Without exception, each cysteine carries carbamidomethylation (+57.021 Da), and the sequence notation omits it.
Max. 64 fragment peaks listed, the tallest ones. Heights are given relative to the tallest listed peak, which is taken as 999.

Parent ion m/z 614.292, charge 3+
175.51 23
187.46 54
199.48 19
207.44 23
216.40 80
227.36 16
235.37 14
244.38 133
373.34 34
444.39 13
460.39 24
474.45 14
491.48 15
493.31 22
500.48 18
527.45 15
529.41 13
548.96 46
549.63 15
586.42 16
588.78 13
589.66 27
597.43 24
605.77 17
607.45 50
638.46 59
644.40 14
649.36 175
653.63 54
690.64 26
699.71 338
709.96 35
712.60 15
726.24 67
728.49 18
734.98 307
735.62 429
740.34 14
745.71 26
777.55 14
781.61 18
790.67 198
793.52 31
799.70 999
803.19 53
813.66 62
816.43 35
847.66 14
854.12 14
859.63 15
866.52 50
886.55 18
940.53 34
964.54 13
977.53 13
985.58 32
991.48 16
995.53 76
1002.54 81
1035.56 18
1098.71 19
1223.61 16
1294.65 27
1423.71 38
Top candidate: GWEATAERFGEFGLDR
Match confidence: 99%
Modifications: none | Molecular formula: C82H117N23O26 | Theoretical neutral mass: 1839.8540 Da | Bonds covered: 8 of 15 | Measured neutral mass: 1839.854 Da | Stretches of unproven order: G1-W2, T5-E7, G10-E11, G13-R16
Annotation: 460.39: y(4); 607.45: y(5); 793.52: y(7); 940.53: y(8); 548.96: y(9)^2; 699.71: y(12)^2; 734.98: y(13)^2; 799.70: y(14)^2; 244.38: b(2); 373.34: b(3); 690.64: y(12)-H2O^2; 790.67: y(14)-H2O^2; 216.40: a(2)

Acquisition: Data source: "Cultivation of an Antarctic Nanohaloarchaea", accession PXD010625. Digested with trypsin. Instrument for these spectra: Orbitrap Fusion Lumos. Fragment masses are of low resolution, good to about 0.5 m/z.